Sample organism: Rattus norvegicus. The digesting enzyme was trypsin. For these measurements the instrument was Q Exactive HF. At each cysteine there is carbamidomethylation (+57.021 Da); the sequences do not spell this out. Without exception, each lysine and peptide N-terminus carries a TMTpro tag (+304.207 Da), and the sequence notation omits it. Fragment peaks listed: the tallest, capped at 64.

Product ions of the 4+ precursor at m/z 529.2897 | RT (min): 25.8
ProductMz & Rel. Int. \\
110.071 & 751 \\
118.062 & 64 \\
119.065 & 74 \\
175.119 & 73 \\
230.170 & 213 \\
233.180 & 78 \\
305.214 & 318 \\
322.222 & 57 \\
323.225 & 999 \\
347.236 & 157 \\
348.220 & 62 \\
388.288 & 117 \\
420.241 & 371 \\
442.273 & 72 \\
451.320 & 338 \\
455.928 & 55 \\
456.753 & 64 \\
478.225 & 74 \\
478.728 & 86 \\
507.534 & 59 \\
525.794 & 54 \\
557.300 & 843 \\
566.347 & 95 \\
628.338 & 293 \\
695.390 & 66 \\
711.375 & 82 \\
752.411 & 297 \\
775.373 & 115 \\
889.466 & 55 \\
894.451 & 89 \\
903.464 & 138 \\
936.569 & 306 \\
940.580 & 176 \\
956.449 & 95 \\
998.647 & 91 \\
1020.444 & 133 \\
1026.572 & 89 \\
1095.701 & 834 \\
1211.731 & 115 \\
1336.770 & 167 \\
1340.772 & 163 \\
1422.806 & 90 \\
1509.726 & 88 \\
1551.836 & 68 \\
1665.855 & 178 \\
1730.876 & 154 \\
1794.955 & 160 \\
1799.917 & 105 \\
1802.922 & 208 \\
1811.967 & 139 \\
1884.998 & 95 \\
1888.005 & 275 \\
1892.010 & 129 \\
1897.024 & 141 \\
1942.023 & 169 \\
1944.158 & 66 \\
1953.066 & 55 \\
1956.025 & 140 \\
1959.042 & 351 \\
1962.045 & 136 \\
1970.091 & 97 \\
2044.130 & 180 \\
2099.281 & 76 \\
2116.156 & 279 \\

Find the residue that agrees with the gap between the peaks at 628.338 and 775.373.
That is a gap of 147.035, so it matches methionine (M) with oxidation (residue mass 147.035).

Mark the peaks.
y1 +K	451.320
y3 +DK	998.647
y4 +P	1095.701
b1 +D	420.241
b2 +H	557.300
b3 +A	628.338
b4 +M(ox)	775.373
y7-CH4SO	1422.806
b4-CH4SO	711.375
H immonium	110.071
whole tag	305.214

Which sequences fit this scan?
DHAM(ox)EDPDKK - 99%